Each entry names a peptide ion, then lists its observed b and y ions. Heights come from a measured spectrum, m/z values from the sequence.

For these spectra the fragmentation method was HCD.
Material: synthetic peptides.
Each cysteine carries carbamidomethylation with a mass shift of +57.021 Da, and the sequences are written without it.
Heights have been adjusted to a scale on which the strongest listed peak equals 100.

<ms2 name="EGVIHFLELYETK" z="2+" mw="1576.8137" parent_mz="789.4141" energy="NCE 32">
<x>147.113 187.071 248.160 286.140 377.203 399.224 463.243 519.785 536.283 540.266 590.306 646.848 653.350 683.351 696.382 724.893 782.393 796.435 895.477 925.478 1038.562 1042.546 1179.604 1201.625 1292.688 1330.668</x>
<y>40 44 95 69 26 7 2 2 48 32 93 25 28 38 3 11 24 26 52 48 44 100 81 17 12 18</y>
<label>"y1" "b2" "y2" "b3" "y3" "b4" "b8(2+)" "b9(2+)" "b5" "y4" "y9(2+)" "y10(2+)" "y5" "b6" "y11(2+)" "y12(2+)" "y6" "b7" "y7" "b8" "b9" "y8" "y9" "b10" "y10" "b11"</label>
</ms2>

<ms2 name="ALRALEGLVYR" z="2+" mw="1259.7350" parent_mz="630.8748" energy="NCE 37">
<x>175.119 185.128 338.182 341.230 356.211 412.267 412.753 437.251 525.351 538.814 550.335 595.356 607.356 654.393 711.415 736.399 824.499 849.483 920.520 923.567 1086.631</x>
<y>97 27 13 32 6 5 2 8 6 17 6 8 71 26 53 50 79 54 100 57 17</y>
<label>"y1" "b2" "y2" "b3" "b7(2+)" "b4" "b8(2+)" "y3" "b5" "y9(2+)" "y4" "y10(2+)" "y5" "b6" "b7" "y6" "b8" "y7" "y8" "b9" "b10"</label>
</ms2>

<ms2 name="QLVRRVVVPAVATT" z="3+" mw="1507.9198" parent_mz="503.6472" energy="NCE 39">
<x>120.066 221.113 242.150 249.163 327.214 341.218 376.748 426.282 475.817 497.319 524.343 559.861 609.396 644.914 653.421 695.438 752.489 851.557 950.626 1047.679 1118.716 1217.784</x>
<y>32 16 2 1 4 1 2 7 22 1 15 100 49 19 1 1 1 1 1 1 2 1</y>
<label>"y1" "y2" "b2" "b4(2+)" "b5(2+)" "b3" "b6(2+)" "b7(2+)" "b8(2+)" "b4" "b9(2+)" "b10(2+)" "b11(2+)" "b12(2+)" "b5" "b13(2+)" "b6" "b7" "b8" "b9" "b10" "b11"</label>
</ms2>

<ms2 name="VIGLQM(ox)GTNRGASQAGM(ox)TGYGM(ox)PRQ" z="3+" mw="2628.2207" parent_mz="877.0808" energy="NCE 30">
<x>147.076 213.160 270.181 383.265 400.230 463.213 511.324 547.266 604.287 715.364 715.381 767.350 824.372 907.407 925.420 986.442 1059.959 1115.506 1123.989 1129.476 1200.514 1209.041 1301.663</x>
<y>7 62 100 7 42 4 6 5 35 7 7 20 57 12 37 28 61 5 26 23 15 29 6</y>
<label>"y1" "b2" "b3" "b4" "y3" "y8(2+)" "b5" "y4" "y5" "b14(2+)" "b7" "y6" "y7" "y17(2+)" "y8" "y19(2+)" "y20(2+)" "b22(2+)" "y21(2+)" "y10" "y11" "y23(2+)" "b13"</label>
</ms2>

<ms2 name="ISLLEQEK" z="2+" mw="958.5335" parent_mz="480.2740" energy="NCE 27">
<x>147.113 201.123 276.155 314.207 380.216 404.214 423.732 533.257 646.341 759.425 846.457</x>
<y>13 46 3 7 16 6 4 27 49 71 100</y>
<label>"y1" "b2" "y2" "b3" "y6(2+)" "y3" "y7(2+)" "y4" "y5" "y6" "y7"</label>
</ms2>

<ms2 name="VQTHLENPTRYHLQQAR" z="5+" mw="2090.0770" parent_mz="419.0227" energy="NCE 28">
<x>175.119 228.134 246.156 251.640 308.182 374.215 376.712 423.899 461.913 466.241 492.916 502.273 504.927 536.294 542.622 586.818 588.308 588.810 615.357 621.991 635.344 670.341 692.366 756.887 813.429 915.480</x>
<y>23 12 17 2 21 76 2 49 30 7 2 100 22 10 55 16 62 7 30 13 91 7 55 41 20 2</y>
<label>"y1" "b2" "y2" "y4(2+)" "y5(2+)" "y3" "y6(2+)" "y10(3+)" "y11(3+)" "b4" "b12(3+)" "y4" "y12(3+)" "y8(2+)" "y13(3+)" "y9(2+)" "y14(3+)" "b10(2+)" "y5" "y15(3+)" "y10(2+)" "b11(2+)" "y11(2+)" "y12(2+)" "y13(2+)" "y7"</label>
</ms2>

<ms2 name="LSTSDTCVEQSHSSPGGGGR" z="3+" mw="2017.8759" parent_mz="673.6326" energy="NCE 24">
<x>201.123 403.205 449.710 500.258 504.230 513.739 578.260 587.290 627.795 674.322 707.810 758.334 811.381 815.847 859.363 909.887 953.403</x>
<y>14 2 3 8 3 2 11 4 8 100 18 32 2 33 46 55 34</y>
<label>"b2" "y5" "y10(2+)" "y6" "b5" "y11(2+)" "y12(2+)" "y7" "y13(2+)" "y8" "y14(2+)" "y15(2+)" "y9" "y16(2+)" "y17(2+)" "y18(2+)" "y19(2+)"</label>
</ms2>

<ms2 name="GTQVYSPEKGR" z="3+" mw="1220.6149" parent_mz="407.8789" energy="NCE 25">
<x>159.076 175.119 180.621 232.140 287.135 293.669 337.185 360.235 386.203 418.717 468.251 489.278 532.280 586.331 673.363 836.426 935.495</x>
<y>33 2 1 7 9 63 68 16 6 100 99 8 56 61 41 37 1</y>
<label>"b2" "y1" "y3(2+)" "y2" "b3" "y5(2+)" "y6(2+)" "y3" "b4" "y7(2+)" "y8(2+)" "y4" "y9(2+)" "y5" "y6" "y7" "y8"</label>
</ms2>

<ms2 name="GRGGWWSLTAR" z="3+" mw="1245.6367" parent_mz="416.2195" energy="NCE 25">
<x>174.106 175.119 214.130 230.648 246.156 257.630 274.164 328.173 347.204 350.669 367.203 394.185 460.288 488.754 501.251 514.252 547.320 700.331 733.399 787.363 900.448</x>
<y>1 11 2 4 9 2 2 2 68 8 3 5 51 1 1 42 100 18 5 12 1</y>
<label>"y3(2+)" "y1" "b2" "y4(2+)" "y2" "b5(2+)" "y5(2+)" "b4" "y3" "b6(2+)" "y6(2+)" "b7(2+)" "y4" "y8(2+)" "b9(2+)" "b5" "y5" "b6" "y6" "b7" "b8"</label>
</ms2>

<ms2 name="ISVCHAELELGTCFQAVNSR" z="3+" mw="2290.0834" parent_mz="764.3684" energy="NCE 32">
<x>175.119 262.151 376.194 455.726 475.262 520.247 546.299 668.318 674.358 797.361 821.426 910.445 981.457 1039.488 1082.505 1139.526 1152.572 1209.593 1252.610</x>
<y>15 8 36 7 48 8 100 17 96 52 95 39 65 95 21 49 26 14 8</y>
<label>"y1" "y2" "y3" "b8(2+)" "y4" "b9(2+)" "y5" "b6" "y6" "b7" "y7" "b8" "y8" "b9" "y9" "y10" "b10" "b11" "y11"</label>
</ms2>

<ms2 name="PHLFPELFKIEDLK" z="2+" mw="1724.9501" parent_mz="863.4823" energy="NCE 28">
<x>147.113 235.119 260.197 348.203 495.271 504.266 616.350 733.888 746.427 790.430 814.956 834.451 981.519 1231.693 1378.762 1466.768 1491.846</x>
<y>4 100 13 28 35 7 7 12 9 12 31 7 6 80 50 11 34</y>
<label>"y1" "b2" "y2" "b3" "b4" "y4" "y10(2+)" "b12(2+)" "y12(2+)" "b13(2+)" "y13(2+)" "b7" "b8" "y10" "y11" "b12" "y12"</label>
</ms2>

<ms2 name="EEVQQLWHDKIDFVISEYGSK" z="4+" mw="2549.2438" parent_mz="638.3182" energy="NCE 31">
<x>147.113 234.145 259.092 291.166 335.656 358.161 392.198 454.230 583.267 583.272 629.322 647.315 670.304 689.018 693.369 703.857 727.362 750.883 761.370 764.727 783.388 819.412 882.457 884.439 912.452 913.441 968.994 1029.525 1033.023 1144.552 1257.636</x>
<y>8 7 13 18 2 2 4 34 15 15 1 5 100 2 2 1 2 3 2 3 56 8 7 2 3 2 2 6 3 5 2</y>
<label>"y1" "y2" "b2" "y3" "y6(2+)" "b3" "y7(2+)" "y4" "b9(2+)" "y5" "y11(2+)" "b10(2+)" "y6" "y17(3+)" "y12(2+)" "b11(2+)" "b6" "y13(2+)" "b12(2+)" "y19(3+)" "y7" "y14(2+)" "y8" "b14(2+)" "y15(2+)" "b7" "y16(2+)" "y9" "y17(2+)" "y10" "y11"</label>
</ms2>

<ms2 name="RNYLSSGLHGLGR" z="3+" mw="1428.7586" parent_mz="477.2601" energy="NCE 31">
<x>175.119 232.140 270.156 274.153 317.669 326.698 345.224 355.209 398.725 402.246 434.215 442.241 514.767 539.305 543.278 547.299 634.331 637.336 652.389 709.410 721.363 778.384 796.442 883.474 891.468</x>
<y>14 5 93 4 3 5 11 6 7 100 16 3 8 53 6 10 7 3 4 7 7 47 6 7 54</y>
<label>"y1" "y2" "y5(2+)" "b4(2+)" "b5(2+)" "y6(2+)" "y3" "y7(2+)" "y8(2+)" "y4" "b3" "y9(2+)" "b9(2+)" "y5" "b10(2+)" "b4" "b5" "y12(2+)" "y6" "y7" "b6" "b7" "y8" "y9" "b8"</label>
</ms2>